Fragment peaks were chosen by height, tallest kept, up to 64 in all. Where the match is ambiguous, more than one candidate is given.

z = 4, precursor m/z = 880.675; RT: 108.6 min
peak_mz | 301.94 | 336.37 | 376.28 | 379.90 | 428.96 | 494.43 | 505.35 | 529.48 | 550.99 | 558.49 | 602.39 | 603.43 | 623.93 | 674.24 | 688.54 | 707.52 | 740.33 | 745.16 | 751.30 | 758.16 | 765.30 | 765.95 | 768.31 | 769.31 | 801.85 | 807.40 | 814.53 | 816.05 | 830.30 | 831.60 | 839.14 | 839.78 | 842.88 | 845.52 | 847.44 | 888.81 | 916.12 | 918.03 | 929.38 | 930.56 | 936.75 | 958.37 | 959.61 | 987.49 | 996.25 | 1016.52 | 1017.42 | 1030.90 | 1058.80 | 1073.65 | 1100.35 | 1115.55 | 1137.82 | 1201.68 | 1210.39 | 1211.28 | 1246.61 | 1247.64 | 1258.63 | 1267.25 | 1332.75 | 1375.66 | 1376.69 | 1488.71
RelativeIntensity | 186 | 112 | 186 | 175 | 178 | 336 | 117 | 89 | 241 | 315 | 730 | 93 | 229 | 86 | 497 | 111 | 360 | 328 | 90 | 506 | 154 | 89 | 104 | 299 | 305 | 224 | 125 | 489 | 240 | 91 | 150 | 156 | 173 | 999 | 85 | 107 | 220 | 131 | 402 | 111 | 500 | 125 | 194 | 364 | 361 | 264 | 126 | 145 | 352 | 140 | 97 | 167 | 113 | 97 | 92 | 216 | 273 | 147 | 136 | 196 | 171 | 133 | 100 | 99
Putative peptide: [TMT6plex]-EGISDVVEGMELNSSITSQDVLMSS[Phospho]PEK[TMT6plex] (0.98)
Modifications: a TMT 6/10/11-plex tag on the N-terminus, phosphorylation on S25 and a TMT 6/10/11-plex tag on K28
Chemical formula: C139[13C]8H246N33[15N]2O57PS2
Bonds covered: 19 of 27
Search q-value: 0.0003
Neutral mass: 3518.671 Da
Residues whose order the peaks leave open: E1-I3, S4-V6, E8-G9, S18-V21
Ions assigned: 376.28 y1, 505.35 y2, 602.39 y3, 301.94 y3(2+), 769.31 y4, 428.96 y5(2+), 987.49 y6, 494.43 y6(2+), 1100.35 y7, 550.99 y7(2+), 816.05 y12(2+), 916.12 y14(2+), 959.61 y15(2+), 1016.52 y16(2+), 1137.82 y18(2+), 529.48 b3, 830.30 b6, 929.38 b7, 1115.55 b9, 558.49 b9(2+), 1246.61 b10, 1375.66 b11, 688.54 b11(2+), 1488.71 b12, 745.16 b12(2+), 801.85 b13(2+), 845.52 b14(2+), 888.81 b15(2+), 996.25 b17(2+), 1267.25 b22(2+), 1332.75 b23(2+), 751.30 y4-H2O, 336.37 y4-H3PO4(2+), 379.90 y5-H3PO4(2+), 936.75 b16-H2O(2+), 1201.68 b21-H2O(2+), 603.43 y3+i, 930.56 b7+i, 1247.64 b10+i, 1376.69 b11+i

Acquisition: Source organism: Homo sapiens. Sample conditions: strain: HEK293T; material: cells; extract: phosphopeptide enrichment (Fe-NTA); fraction: 5. The digest was prepared with trypsin. Acquired on Orbitrap Fusion Lumos with CID. Fragment m/z values are accurate only to about 0.5.